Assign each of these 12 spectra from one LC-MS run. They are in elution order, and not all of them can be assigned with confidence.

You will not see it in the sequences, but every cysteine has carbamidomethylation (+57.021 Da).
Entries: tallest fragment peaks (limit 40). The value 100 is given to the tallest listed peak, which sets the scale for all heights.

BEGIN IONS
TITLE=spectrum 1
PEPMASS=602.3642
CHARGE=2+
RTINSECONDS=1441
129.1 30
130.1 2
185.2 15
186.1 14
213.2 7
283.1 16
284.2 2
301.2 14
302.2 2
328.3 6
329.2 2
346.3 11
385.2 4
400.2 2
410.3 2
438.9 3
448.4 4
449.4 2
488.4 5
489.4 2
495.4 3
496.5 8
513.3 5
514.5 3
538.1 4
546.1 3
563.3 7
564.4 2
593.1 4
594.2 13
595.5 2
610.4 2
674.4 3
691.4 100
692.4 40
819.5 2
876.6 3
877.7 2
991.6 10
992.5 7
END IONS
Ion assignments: y(1)-H2O+ (129.1) | a(2)+ (185.2) | b(2)+ (213.2) | b(3)+ (328.3) | y(6)++ (346.3) | b(4)+ (385.2) | y(3)+ (400.2) | y(7)++ (410.3) | y(8)++ (438.9) | b(5)-H2O+ (495.4) | b(5)+ (513.3) | b(6)+ (610.4) | y(6)-NH3+ (674.4) | y(6)+ (691.4) | y(6)+ isotope (692.4) | y(7)+ (819.5) | y(8)+ (876.6) | y(8)+ isotope (877.7) | y(9)+ (991.6) | y(9)+ isotope (992.5)
Likeliest peptide: LVDGKPPPRPK
Confidence: 99%
Chemical formula: C55H94N16O14
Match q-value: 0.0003
Neutral mass: 1202.714 Da

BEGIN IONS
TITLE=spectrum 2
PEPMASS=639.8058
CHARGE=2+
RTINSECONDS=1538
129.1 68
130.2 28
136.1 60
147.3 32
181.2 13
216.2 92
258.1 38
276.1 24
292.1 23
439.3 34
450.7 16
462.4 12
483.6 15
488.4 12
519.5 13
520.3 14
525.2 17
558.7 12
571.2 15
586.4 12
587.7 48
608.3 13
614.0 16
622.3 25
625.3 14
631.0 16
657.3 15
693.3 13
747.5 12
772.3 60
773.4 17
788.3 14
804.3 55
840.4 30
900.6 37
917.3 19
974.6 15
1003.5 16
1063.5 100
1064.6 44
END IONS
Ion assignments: y(1)-H2O+ (129.1) | immonium Y (136.1) | y(1)+ (147.3) | b(2)+ (216.2) | y(2)+ (276.1) | y(3)+ (439.3) | y(7)++ (450.7) | y(4)+ (586.4) | b(5)+ (622.3) | p-H2O++ (631.0) | y(5)+ (657.3) | b(6)+ (693.3) | y(6)+ (772.3) | y(6)+ isotope (773.4) | b(7)+ (840.4) | y(7)+ (900.6) | b(8)+ (1003.5) | y(8)+ (1063.5) | y(8)+ isotope (1064.6)
Likeliest peptide: SQYKDAFYEK
Confidence: 99%
Chemical formula: C59H83N13O19
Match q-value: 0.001
Neutral mass: 1277.597 Da

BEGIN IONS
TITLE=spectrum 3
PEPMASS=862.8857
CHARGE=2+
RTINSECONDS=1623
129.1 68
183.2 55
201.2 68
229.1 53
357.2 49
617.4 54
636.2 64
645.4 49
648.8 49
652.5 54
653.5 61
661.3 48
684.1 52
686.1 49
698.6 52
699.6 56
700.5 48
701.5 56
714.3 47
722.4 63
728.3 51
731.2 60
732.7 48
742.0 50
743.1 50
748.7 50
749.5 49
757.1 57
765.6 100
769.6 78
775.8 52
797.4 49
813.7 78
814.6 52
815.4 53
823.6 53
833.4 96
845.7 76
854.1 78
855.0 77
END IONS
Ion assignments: y(1)-H2O+ (129.1) | a(2)+ (201.2) | b(2)+ (229.1) | b(3)+ (357.2) | y(5)+ (645.4) | y(7)+ (815.4) | p-H2O++ (854.1)
Likeliest peptide: VEQYMDSGAVDM(+15.99)VHK
Confidence: 50%
Next best: VEQYM(+15.99)DSGAVDMVHK 40%
Neutral mass: 1723.757 Da

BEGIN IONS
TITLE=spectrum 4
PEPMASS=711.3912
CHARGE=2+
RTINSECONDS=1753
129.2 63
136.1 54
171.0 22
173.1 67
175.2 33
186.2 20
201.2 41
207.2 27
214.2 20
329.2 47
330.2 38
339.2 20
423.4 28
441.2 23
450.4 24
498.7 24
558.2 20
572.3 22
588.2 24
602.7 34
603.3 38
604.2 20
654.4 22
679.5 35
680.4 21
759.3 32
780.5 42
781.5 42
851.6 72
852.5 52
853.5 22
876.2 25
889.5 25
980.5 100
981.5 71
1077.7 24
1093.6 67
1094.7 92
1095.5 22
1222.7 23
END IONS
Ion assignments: y(1)-H2O+ (129.2) | a(2)+ (173.1) | b(2)+ (201.2) | b(3)+ (329.2) | y(3)+ (450.4) | y(5)+ (679.5) | y(6)+ (780.5) | y(7)+ (851.6) | y(8)+ (980.5) | y(8)+ isotope (981.5) | y(9)+ (1093.6)
Likeliest peptide: SLQLEATTQFRK
Confidence: 99%
Chemical formula: C62H104N18O20
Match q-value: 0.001
Neutral mass: 1420.768 Da

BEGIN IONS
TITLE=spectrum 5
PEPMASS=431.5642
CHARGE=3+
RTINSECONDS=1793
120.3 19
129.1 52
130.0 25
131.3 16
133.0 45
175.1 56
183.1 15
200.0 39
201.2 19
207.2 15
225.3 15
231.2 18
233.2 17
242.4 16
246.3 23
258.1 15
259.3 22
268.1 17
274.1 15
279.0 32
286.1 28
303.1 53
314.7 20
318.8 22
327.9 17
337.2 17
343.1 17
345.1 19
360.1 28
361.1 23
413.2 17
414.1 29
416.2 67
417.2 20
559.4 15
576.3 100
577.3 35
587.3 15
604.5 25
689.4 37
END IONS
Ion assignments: y(1)+ (175.1) | b(2)-NH3+ (183.1) | b(2)+ (200.0) | y(2)+ (303.1) | y(5)++ (345.1) | y(3)+ (416.2) | y(3)+ isotope (417.2) | y(4)+ (576.3) | y(4)+ isotope (577.3) | y(5)+ (689.4)
Likeliest peptide: AKQFELCLQR
Confidence: 99%
Chemical formula: C56H93N17O16S
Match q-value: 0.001
Neutral mass: 1291.671 Da

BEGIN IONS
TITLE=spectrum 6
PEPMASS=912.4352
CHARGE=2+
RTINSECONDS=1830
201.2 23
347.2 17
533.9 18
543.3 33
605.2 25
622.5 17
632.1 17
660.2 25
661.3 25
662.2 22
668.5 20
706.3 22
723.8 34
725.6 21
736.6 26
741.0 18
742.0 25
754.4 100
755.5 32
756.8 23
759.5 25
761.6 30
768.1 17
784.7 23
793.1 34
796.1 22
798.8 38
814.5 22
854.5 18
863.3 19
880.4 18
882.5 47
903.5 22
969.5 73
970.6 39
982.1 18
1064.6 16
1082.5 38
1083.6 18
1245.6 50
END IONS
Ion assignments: y(3)+ (347.2) | y(5)+ (543.3) | y(7)+ (754.4) | y(7)+ isotope (755.5) | y(8)+ (882.5) | p-H2O++ (903.5) | y(9)+ (969.5) | y(9)+ isotope (970.6) | y(10)+ (1082.5) | y(10)+ isotope (1083.6) | y(11)+ (1245.6)
Likeliest peptide: ESM(+15.99)NTYLSQPNPVTAR
Confidence: 90%
Chemical formula: C76H122N22O28S
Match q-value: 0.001
Neutral mass: 1822.856 Da

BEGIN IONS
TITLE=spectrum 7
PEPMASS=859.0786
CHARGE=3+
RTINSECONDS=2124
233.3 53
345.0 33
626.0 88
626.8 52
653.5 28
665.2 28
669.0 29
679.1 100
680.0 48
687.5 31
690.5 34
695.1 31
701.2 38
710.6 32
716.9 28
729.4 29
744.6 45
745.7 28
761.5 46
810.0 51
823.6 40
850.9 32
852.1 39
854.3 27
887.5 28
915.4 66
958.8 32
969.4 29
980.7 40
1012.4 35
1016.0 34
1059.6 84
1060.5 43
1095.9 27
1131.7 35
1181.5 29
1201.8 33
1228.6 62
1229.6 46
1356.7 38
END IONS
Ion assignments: b(3)+ (345.0) | y(12)++ (679.1) | b(7)-H2O+ (729.4) | y(20)+++ (744.6) | y(8)+ (915.4) | y(17)++ (980.7) | y(18)++ (1016.0) | y(19)++ (1059.6) | b(20)++ (1095.9) | y(10)+ (1131.7) | y(12)+ (1356.7)
Likeliest peptide: QSEISAMEIDDPKSESSDQILPR
Confidence: 90%
Chemical formula: C106H175N29O43S
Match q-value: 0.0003
Taxon: Arabidopsis thaliana
Neutral mass: 2574.214 Da

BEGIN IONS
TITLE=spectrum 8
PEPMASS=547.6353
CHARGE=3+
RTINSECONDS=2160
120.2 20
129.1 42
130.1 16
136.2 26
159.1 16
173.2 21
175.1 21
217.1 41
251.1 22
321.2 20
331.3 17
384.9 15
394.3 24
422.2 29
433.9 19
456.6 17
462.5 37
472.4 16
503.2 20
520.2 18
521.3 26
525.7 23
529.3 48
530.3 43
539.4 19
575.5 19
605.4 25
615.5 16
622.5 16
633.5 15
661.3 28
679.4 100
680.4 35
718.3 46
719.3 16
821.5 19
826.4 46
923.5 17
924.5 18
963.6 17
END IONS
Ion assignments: immonium F (120.2) | y(1)-H2O+ (129.1) | y(2)-NH3+ (217.1) | y(3)+ (321.2) | y(7)-H2O++ (331.3) | y(4)+ (422.2) | y(9)++ (462.5) | y(5)+ (521.3) | y(6)-NH3+ (605.4) | y(6)+ (622.5) | b(12)++ or y(7)-H2O+ (661.3) | y(7)+ (679.4) | y(7)+ isotope (680.4) | b(6)+ (718.3) | b(6)+ isotope (719.3) | y(8)+ (826.4) | y(9)+ (923.5)
Likeliest peptide: LKEIFSPFGTVTSSK
Confidence: 99%
Chemical formula: C76H121N17O23
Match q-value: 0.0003
Taxon: Arabidopsis thaliana
Neutral mass: 1639.884 Da

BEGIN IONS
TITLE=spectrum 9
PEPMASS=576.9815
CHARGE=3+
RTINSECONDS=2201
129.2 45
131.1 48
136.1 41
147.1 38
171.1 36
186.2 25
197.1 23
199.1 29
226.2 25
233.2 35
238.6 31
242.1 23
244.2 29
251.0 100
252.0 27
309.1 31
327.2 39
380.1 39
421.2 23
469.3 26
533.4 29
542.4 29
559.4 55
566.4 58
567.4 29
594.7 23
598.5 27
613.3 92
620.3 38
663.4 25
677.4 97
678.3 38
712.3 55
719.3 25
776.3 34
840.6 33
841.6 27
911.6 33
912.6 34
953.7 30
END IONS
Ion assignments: b(3)++ (186.2) | b(2)-NH3+ (226.2) | b(8)++ (421.2) | y(5)+ (533.4) | y(6)+ (620.3) | y(7)+ (677.4) | y(7)+ isotope (678.3) | b(6)+ (712.3) | y(8)+ (776.3) | b(8)+ (840.6) | b(9)+ (953.7)
Likeliest peptide: ELKVELAGLVGSGPM(+15.99)GR
Confidence: 99%
Chemical formula: C74H129N21O24S
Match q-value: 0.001
Neutral mass: 1727.923 Da

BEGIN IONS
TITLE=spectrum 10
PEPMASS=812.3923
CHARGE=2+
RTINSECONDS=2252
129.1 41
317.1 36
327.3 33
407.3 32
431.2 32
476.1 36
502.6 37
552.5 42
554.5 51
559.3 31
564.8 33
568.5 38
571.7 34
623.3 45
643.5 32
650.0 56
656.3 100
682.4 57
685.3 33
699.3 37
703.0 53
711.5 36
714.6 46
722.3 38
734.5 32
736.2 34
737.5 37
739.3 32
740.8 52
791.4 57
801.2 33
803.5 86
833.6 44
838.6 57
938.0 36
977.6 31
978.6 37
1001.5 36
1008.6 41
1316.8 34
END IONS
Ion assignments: y(5)+ (559.3) | b(5)+ (623.3) | y(6)+ (656.3) | b(6)+ (722.3) | y(9)+ (1001.5)
Likeliest peptide: FPFCAVVM(+15.99)PAANQR
Confidence: 99%
Chemical formula: C72H110N20O19S2
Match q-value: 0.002
Neutral mass: 1622.770 Da

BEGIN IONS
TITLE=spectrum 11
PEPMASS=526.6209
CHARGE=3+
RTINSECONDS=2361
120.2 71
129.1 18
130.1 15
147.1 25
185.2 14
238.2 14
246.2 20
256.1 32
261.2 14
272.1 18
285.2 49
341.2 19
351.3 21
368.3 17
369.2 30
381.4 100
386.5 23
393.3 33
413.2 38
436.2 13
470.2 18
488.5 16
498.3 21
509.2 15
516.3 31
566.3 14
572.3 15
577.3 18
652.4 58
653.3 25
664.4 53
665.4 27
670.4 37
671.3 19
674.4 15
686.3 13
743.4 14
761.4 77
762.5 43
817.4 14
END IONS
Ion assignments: immonium F (120.2) | y(1)-H2O+ (129.1) | y(1)+ (147.1) | y(2)+ (246.2) | b(2)+ (285.2) | y(7)++ (381.4) | y(3)+ (393.3) | b(3)+ (413.2) | b(4)+ (470.2) | y(9)++ (498.3) | b(5)-NH3+ (566.3) | y(5)+ (577.3) | b(6)-H2O+ (652.4) | y(6)+ (664.4) | y(6)+ isotope (665.4) | b(6)+ (670.4) | b(6)+ isotope (671.3) | y(7)-H2O+ (743.4) | y(7)+ (761.4) | y(7)+ isotope (762.5) | b(7)+ (817.4)
Likeliest peptide: FHQGLSFPSAIFVK
Confidence: 99%
Chemical formula: C77H112N18O18
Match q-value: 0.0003
Taxon: Arabidopsis thaliana
Neutral mass: 1576.841 Da

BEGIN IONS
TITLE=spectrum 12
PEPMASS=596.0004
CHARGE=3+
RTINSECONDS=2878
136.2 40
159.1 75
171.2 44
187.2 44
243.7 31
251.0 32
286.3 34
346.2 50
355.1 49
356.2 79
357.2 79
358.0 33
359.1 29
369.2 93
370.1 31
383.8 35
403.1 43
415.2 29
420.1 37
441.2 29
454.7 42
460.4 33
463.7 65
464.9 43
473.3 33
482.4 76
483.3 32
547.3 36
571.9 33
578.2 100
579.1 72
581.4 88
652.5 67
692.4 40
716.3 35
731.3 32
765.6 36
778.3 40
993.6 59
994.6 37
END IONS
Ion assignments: a(2)+ (159.1) | b(2)+ (187.2) | y(3)+ (369.2) | y(3)+ isotope (370.1) | b(10)++ (454.7) | y(4)+ (482.4) | y(4)+ isotope (483.3) | y(5)+ (581.4) | y(6)+ (652.5) | y(7)+ (765.6)
Likeliest peptide: SVSGASSFNALLAVLPPR
Confidence: 90%
Chemical formula: C80H132N22O24
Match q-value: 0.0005
Neutral mass: 1784.979 Da

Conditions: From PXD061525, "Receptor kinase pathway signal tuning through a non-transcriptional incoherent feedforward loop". Sample from Arabidopsis thaliana. For digestion, trypsin was used. Data were collected on Orbitrap Fusion. Fragments were measured at unit resolution, so match them within 0.5 m/z.